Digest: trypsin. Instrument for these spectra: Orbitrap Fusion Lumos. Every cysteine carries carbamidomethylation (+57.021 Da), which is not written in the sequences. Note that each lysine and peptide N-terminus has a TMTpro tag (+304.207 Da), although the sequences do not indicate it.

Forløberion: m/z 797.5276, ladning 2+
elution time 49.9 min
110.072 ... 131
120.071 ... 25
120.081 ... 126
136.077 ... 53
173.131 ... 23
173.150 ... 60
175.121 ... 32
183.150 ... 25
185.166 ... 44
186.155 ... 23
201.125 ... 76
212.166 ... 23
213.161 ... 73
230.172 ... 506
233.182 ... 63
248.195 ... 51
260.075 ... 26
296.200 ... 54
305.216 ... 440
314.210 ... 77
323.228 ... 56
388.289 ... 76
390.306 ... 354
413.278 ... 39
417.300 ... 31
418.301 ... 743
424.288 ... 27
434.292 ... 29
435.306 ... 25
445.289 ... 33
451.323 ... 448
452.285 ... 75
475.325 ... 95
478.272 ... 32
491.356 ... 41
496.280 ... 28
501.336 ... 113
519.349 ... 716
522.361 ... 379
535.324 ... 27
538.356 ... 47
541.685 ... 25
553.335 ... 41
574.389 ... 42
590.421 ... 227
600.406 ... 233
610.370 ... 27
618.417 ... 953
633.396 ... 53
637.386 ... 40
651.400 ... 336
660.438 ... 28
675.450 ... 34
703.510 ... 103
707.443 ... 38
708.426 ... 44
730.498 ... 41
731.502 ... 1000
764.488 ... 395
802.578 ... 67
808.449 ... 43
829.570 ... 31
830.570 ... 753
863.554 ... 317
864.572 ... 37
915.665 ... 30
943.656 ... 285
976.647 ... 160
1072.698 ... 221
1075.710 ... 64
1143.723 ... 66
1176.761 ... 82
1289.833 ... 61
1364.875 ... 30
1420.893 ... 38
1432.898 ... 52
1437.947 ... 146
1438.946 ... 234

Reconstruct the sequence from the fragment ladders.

The precursor, m/z 797.5276 with charge state 2+, has neutral mass 1593.041 Da.

Reading the y ions from the C-terminus, with water plus a proton (19.018) as the start:
y1 451.323: +432.305 = K(+304.21)
y2 522.361: +71.038 = A
y3 651.400: +129.039 = E
y4 764.488: +113.088 = L/I
y5 863.554: +99.066 = V
y6 976.647: +113.093 = L/I
y7 1075.710: +99.063 = V
y8 1176.761: +101.051 = T
End of the y ladder to MH+: 417.29 = L/I with the terminal +304.21

b series from the N-terminal end, starting value H+ (1.007):
b1 418.301: +417.294 = L/I with the terminal +304.21
b2 519.349: +101.048 = T
b3 618.417: +99.068 = V
b4 731.502: +113.085 = L/I
b5 830.570: +99.068 = V
b6 943.656: +113.086 = L/I
b7 1072.698: +129.042 = E
From the last b ion to the whole peptide (MH+ - H2O): 503.34 = perhaps A + K(+304.21) (order unknown)

Sequence matched: LTVIVLEAK (theoretical mass 1593.036 Da). The mass differences alone cannot distinguish L from I.

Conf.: very strong
Peak identities: 173.131 is int. TV-CO, 185.166 is int. VI-CO, 201.125 is int. TV, 213.161 is int. VI, 296.200 is int. TVI-H2O, 305.216 is intact tag, 314.210 is int. TVI, 390.306 is a1, 413.278 is int. TVIV, 418.301 is b1, 434.292 is y1-NH3, 451.323 is y1, 491.356 is a2, 501.336 is b2-H2O, 519.349 is b2, 522.361 is y2, 538.356 is y7^2+, 590.421 is a3, 600.406 is b3-H2O, 618.417 is b3, 633.396 is y3-H2O, 651.400 is y3, 703.510 is a4, 731.502 is b4, 764.488 is y4, 802.578 is a5, 830.570 is b5, 863.554 is y5, 915.665 is a6, 943.656 is b6, 976.647 is y6, 1072.698 is b7, 1075.710 is y7, 1176.761 is y8